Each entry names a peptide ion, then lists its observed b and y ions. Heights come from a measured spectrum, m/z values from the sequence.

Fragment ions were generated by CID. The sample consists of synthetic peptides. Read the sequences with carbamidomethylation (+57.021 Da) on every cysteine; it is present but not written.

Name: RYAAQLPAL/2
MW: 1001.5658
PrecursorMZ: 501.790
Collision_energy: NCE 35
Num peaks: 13
203.139 1 y2
300.192 83 y3
352.198 4 b6++
391.209 2 b3
400.724 17 b7++
413.276 14 y4
436.243 29 b8++
462.246 2 b4
541.334 1 y5
590.305 15 b5
612.372 1 y6
703.389 100 b6
871.478 8 b8

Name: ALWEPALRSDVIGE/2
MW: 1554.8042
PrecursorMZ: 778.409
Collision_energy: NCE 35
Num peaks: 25
318.166 8 y3
371.208 8 b3
417.234 2 y4
500.250 23 b4
528.788 7 y10++
532.261 1 y5
570.296 6 b10++
593.309 1 y11++
597.303 2 b5
619.830 40 b11++
668.340 7 b6
676.372 74 b12++
686.349 46 y12++
704.883 32 b13++
742.891 2 y13++
888.479 4 y8
937.525 11 b8
959.516 3 y9
1024.557 4 b9
1056.568 100 y10
1139.584 6 b10
1185.611 15 y11
1238.653 42 b11
1351.737 10 b12
1371.690 2 y12

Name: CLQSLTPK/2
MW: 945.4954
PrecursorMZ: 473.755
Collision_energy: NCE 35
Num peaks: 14
147.113 2 y1
229.652 6 y4++
244.166 32 y2
274.122 31 b2
345.213 40 y3
402.181 19 b3
458.297 7 y4
489.213 3 b4
545.329 45 y5
602.297 8 b5
673.388 100 y6
703.344 16 b6
786.472 2 y7
800.397 3 b7